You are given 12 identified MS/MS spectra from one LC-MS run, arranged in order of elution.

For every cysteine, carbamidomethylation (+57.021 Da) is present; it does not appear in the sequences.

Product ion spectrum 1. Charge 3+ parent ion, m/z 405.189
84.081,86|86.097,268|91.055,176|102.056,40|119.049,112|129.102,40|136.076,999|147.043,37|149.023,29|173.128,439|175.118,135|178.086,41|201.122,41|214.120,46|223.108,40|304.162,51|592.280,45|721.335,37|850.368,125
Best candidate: YSIEECKER [99%]
Marked peaks: {"84.081": "imm(K-NH3)", "86.097": "imm(L/I)", "102.056": "imm(E)", "136.076": "imm(Y)", "173.128": "internal SI-CO", "175.118": "y1", "201.122": "internal SI", "223.108": "a2", "304.162": "y2", "592.280": "y4", "721.335": "y5", "850.368": "y6"}

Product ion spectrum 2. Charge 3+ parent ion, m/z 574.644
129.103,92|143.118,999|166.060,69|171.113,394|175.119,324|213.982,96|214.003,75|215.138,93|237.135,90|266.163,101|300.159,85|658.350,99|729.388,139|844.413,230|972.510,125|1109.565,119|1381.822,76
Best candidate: AVELTVHKDAPTLGDR [99%]
Marked peaks: {"143.118": "a2", "171.113": "b2", "175.119": "y1", "215.138": "internal LT", "237.135": "internal VH", "266.163": "internal HK", "300.159": "b3", "658.350": "y6", "729.388": "y7", "844.413": "y8", "972.510": "y9", "1109.565": "y10"}

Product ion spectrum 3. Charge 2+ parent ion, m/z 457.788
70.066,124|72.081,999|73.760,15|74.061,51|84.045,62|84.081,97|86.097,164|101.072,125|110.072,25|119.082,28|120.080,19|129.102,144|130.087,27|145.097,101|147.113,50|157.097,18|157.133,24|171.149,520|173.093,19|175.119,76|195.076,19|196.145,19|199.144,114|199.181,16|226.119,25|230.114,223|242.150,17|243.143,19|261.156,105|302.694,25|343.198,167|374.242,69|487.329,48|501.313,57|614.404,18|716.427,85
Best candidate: VVTQLLNK [99%]
Marked peaks: {"72.081": "imm(V)", "74.061": "imm(T)", "84.045": "imm(Q-NH3)", "84.081": "imm(K-NH3)", "86.097": "imm(L/I)", "101.072": "imm(Q)", "129.102": "y1-H2O", "130.087": "y1-NH3", "147.113": "y1", "171.149": "a2", "199.144": "b2", "230.114": "internal TQ", "242.150": "internal QL", "261.156": "y2", "343.198": "internal TQL", "374.242": "y3", "487.329": "y4", "716.427": "y6"}

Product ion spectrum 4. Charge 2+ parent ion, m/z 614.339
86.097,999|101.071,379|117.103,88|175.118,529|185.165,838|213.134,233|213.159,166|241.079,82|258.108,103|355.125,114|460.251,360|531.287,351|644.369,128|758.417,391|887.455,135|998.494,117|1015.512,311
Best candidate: LVQENLAGVER [99%]
Marked peaks: {"86.097": "imm(L/I)", "101.071": "imm(Q)", "175.118": "y1", "185.165": "a2", "213.159": "b2", "258.108": "internal QE", "460.251": "y4", "531.287": "y5", "644.369": "y6", "758.417": "y7", "887.455": "y8", "998.494": "y9-NH3", "1015.512": "y9"}

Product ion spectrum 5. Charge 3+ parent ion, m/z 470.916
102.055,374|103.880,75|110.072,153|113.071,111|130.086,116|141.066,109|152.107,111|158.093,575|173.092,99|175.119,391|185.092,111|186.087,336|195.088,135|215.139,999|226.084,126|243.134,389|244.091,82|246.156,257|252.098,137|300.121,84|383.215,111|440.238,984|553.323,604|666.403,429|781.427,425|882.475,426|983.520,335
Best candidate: LENATTDLLGHAR [99%]
Marked peaks: {"102.055": "imm(E)", "110.072": "imm(H)", "158.093": "y1-NH3", "173.092": "internal AT", "175.119": "y1", "186.087": "internal NA", "195.088": "internal GH", "215.139": "a2", "226.084": "internal EN-H2O", "243.134": "b2", "244.091": "internal EN", "246.156": "y2", "383.215": "y3", "440.238": "y4", "553.323": "y5", "666.403": "y6", "781.427": "y7", "882.475": "y8", "983.520": "y9"}

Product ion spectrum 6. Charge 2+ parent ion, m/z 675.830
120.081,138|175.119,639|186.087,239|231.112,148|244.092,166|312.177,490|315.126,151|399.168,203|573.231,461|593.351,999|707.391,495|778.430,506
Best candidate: (-17.03)-QFANEANPAIHR [90%]
Marked peaks: {"120.081": "imm(F)", "175.119": "y1", "186.087": "internal AN", "231.112": "a2", "244.092": "internal NE", "312.177": "y2", "573.231": "b5", "593.351": "y5", "707.391": "y6", "778.430": "y7"}

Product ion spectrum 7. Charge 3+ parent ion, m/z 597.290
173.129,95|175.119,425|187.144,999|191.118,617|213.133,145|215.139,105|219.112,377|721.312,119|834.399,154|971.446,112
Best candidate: FAEMLAGVHLNTSEDR [90%]
Marked peaks: {"175.119": "y1", "191.118": "a2", "219.112": "b2", "721.312": "y6", "834.399": "y7", "971.446": "y8"}

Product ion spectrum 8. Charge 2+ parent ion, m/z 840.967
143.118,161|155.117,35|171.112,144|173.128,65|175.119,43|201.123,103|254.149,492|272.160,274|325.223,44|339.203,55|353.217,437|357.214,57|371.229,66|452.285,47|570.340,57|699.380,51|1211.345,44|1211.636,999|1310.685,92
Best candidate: GITVVPGSGTLEAGPAVR [90%]
Marked peaks: {"143.118": "a2", "171.112": "b2", "173.128": "internal TV-CO", "175.119": "y1", "201.123": "internal TV", "254.149": "b3-H2O", "272.160": "b3", "353.217": "b4-H2O", "371.229": "b4", "452.285": "b5-H2O", "570.340": "y6", "699.380": "y7", "1211.636": "y13"}

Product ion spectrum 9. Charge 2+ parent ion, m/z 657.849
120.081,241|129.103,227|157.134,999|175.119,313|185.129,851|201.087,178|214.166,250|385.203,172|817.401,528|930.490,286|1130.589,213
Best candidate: AIAEIEAEIEAR [90%]
Marked peaks: {"157.134": "a2", "175.119": "y1", "185.129": "b2", "201.087": "internal AE", "385.203": "b4", "817.401": "y7", "930.490": "y8", "1130.589": "y10"}

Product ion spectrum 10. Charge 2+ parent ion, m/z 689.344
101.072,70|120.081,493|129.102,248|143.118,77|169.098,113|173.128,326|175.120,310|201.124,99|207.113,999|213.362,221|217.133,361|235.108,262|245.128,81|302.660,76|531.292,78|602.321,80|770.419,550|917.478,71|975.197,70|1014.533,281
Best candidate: SFEPFPAAAGIDR [99%]
Marked peaks: {"120.081": "imm(F)", "169.098": "internal PA", "175.120": "y1", "207.113": "a2", "217.133": "internal PF-CO", "235.108": "b2", "245.128": "internal PF", "531.292": "y5", "602.321": "y6", "770.419": "y8", "917.478": "y9", "1014.533": "y10"}

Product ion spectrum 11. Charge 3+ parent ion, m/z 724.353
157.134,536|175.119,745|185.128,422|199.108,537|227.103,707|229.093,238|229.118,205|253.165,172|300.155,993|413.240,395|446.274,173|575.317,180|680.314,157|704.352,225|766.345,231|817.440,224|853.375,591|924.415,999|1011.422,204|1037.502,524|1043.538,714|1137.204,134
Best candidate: NNLSNHFDSVPELEESLAR [90%]
Marked peaks: {"175.119": "y1", "229.093": "b2", "446.274": "y4", "575.317": "y5", "680.314": "b6", "704.352": "y6", "817.440": "y7", "1011.422": "b9-H2O", "1043.538": "y9"}

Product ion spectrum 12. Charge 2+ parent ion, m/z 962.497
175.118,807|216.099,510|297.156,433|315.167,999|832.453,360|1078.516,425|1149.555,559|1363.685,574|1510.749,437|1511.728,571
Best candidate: QSVVFTLADMATELTAAR [90%]
Marked peaks: {"175.118": "y1", "216.099": "b2", "297.156": "b3-H2O", "315.167": "b3", "832.453": "y8", "1078.516": "y10", "1149.555": "y11", "1363.685": "y13", "1510.749": "y14"}

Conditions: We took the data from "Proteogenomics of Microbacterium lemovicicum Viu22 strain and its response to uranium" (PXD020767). The sample is from Microbacterium sp. LEw-1055. The sample: strain: Viu22. Proteolysis: trypsin. Run on Q Exactive HF.